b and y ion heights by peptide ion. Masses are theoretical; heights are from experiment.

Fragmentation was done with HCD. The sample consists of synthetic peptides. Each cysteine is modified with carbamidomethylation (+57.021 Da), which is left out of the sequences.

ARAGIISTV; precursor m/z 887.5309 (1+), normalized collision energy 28
228.15	100	b2
299.18	20	b3
419.25	40	y4
469.29	50	b5
582.37	50	b6
660.39	30	y7
669.40	90	b7
770.45	90	b8
816.49	20	y8

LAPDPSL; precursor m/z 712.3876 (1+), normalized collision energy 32
185.13	4	b2
219.13	5	y2
282.18	2	b3
316.19	100	y3
431.21	11	y4
528.27	38	y5
599.30	5	y6

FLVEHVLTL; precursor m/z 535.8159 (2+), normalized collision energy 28
132.10	60	y1
233.15	61	y2
261.16	100	b2
313.67	3	b5^2
346.23	4	y3
360.23	7	b3
363.20	11	b6^2
405.74	20	y7^2
419.74	6	b7^2
445.30	1	y4
462.28	3	y8^2
470.27	10	b8^2
489.27	2	b4
582.36	14	y5
626.33	30	b5
711.40	16	y6
725.40	63	b6
810.47	82	y7
838.48	55	b7
923.56	16	y8
939.53	20	b8

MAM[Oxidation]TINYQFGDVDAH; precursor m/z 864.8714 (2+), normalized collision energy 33
156.08	100	y1
203.08	21	b2
227.11	40	y2
342.14	31	y3
350.12	33	b3
441.21	22	y4
451.17	23	b4
556.24	10	y5
613.26	36	y6
760.33	41	y7
888.38	12	y8
1051.45	23	y9
1165.49	41	y10
1278.57	9	y11
1379.62	14	y12